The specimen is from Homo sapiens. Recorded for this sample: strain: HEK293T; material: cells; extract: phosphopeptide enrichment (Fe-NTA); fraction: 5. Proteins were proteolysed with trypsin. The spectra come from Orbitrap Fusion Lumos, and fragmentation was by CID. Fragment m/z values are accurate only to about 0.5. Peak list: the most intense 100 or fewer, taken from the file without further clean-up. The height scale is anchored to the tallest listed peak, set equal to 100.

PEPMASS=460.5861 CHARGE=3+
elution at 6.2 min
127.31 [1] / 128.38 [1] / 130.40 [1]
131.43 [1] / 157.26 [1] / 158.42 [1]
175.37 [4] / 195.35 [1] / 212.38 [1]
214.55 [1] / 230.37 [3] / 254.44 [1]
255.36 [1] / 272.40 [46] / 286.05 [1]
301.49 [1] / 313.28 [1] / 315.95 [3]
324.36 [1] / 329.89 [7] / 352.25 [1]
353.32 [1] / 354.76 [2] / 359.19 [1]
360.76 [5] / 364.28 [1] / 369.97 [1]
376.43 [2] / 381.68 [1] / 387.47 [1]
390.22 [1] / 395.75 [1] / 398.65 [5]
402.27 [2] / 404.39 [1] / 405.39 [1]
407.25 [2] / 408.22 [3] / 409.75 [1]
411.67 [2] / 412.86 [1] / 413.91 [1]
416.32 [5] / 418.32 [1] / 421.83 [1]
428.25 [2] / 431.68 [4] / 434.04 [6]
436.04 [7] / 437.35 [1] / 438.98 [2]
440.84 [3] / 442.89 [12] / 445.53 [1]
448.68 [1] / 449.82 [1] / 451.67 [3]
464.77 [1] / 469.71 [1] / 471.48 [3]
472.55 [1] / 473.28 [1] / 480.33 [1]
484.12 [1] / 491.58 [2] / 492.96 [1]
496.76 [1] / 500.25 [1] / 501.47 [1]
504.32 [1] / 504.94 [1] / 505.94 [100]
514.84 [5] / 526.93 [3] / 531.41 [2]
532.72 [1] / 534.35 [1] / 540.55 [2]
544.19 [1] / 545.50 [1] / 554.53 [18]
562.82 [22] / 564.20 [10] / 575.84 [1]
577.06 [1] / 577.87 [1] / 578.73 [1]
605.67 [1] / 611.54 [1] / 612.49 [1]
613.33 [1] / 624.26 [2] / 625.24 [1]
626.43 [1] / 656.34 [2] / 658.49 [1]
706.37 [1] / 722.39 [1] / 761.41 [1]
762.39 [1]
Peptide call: (+229.16)-AK(+229.16)PEGS(+79.97)PR (99%)
Modified residues: a TMT 6/10/11-plex tag on the N-terminus, a TMT 6/10/11-plex tag on K2 and phosphorylation on S6
Formula: C51[13C]8H101N14[15N]2O19P
Precursor mass error: -0.8 ppm
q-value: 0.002
Protein: Paraneoplastic antigen-like protein 8A (PNMA8A, Q86V59)
Species: Homo sapiens
Neutral mass: 1378.736 Da
Residues whose order the peaks leave open: A1-K2, P3-E4, P7-R8
Peak assignments:
y2	272.40
b2²⁺	329.89
b4²⁺	442.89
b5²⁺	471.48
y7-H3PO4²⁺	491.58
b6-H3PO4²⁺	505.94
b7-H3PO4²⁺	554.53
y6-H3PO4	624.26